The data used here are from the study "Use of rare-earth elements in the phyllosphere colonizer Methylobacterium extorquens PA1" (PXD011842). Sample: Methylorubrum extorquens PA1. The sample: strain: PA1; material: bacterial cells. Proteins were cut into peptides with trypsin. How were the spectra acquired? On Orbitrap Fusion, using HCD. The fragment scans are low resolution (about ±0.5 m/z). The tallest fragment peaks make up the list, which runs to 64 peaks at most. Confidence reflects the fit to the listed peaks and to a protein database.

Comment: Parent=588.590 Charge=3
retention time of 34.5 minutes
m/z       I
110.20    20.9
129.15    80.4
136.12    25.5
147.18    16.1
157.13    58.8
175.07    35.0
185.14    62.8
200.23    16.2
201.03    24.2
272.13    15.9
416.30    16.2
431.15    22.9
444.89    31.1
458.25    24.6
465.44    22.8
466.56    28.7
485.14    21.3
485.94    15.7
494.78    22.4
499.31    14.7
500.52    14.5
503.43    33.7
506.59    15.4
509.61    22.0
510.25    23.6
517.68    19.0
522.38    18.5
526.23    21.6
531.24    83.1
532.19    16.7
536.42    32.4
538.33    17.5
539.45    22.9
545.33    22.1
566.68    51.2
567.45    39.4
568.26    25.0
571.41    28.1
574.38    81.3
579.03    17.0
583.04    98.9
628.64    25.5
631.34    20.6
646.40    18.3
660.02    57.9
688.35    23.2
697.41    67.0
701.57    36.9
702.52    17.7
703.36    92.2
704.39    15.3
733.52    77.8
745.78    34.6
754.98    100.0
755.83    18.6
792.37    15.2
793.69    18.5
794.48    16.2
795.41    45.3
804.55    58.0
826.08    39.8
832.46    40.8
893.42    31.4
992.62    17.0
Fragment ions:
m/z 175.07: y1
m/z 646.40: y6
m/z 703.36: y7
m/z 832.46: y8
m/z 485.14: y9^2+
m/z 571.41: y11^2+
m/z 628.64: y12^2+
m/z 697.41: y13^2+
m/z 465.44: y13^3+
m/z 754.98: y14^2+
m/z 804.55: y15^2+
m/z 157.13: b1
m/z 431.15: b12^3+
m/z 522.38: b9-H2O^2+
m/z 129.15: a1
m/z 531.24: y5 or b9^2+
m/z 795.41: b7 or b15^2+
m/z 583.04: p-H2O^3+
m/z 110.20: imm. H
m/z 704.39: y7 isotope
What it could be:
#1 [Carbamyl]-IVDHDGDHEGDGGIER, strong
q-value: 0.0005; Order not fixed by the main ion series: G6-D7, D11-G12, G13-E15